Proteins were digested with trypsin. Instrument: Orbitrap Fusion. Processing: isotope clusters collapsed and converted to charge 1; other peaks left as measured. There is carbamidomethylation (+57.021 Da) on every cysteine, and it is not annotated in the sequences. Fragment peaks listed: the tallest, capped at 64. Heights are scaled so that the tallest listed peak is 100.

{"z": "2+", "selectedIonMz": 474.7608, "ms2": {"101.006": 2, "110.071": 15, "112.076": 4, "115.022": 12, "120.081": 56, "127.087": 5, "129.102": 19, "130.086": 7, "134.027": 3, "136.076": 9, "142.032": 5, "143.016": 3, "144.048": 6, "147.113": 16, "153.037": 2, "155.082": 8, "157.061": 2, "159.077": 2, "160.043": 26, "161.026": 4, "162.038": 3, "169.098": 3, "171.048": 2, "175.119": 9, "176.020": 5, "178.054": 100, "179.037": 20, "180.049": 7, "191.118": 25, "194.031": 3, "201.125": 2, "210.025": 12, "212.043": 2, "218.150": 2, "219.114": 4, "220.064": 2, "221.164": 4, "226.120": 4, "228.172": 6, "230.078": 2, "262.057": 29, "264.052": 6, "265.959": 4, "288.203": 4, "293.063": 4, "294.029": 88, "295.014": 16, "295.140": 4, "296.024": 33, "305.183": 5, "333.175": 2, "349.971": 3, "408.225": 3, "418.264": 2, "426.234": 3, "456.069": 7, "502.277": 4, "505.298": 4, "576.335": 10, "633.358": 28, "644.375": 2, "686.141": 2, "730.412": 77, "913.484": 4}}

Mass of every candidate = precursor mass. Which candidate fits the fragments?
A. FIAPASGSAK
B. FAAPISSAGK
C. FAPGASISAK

FAPGASISAK, listed as C. Count the b and y ions that match: 3 for A, 3 for B and 9 for C.

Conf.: 0.99
Ion assignments: {"120.08": "imm F", "129.10": "y1-H2O", "130.09": "y1-NH3", "147.11": "y1", "191.12": "a2", "201.13": "y2-NH3", "218.15": "y2", "219.11": "b2", "226.12": "internal APG", "305.18": "y3", "418.26": "y4", "426.23": "internal PGASI", "505.30": "y5", "576.34": "y6", "633.36": "y7", "730.41": "y8"}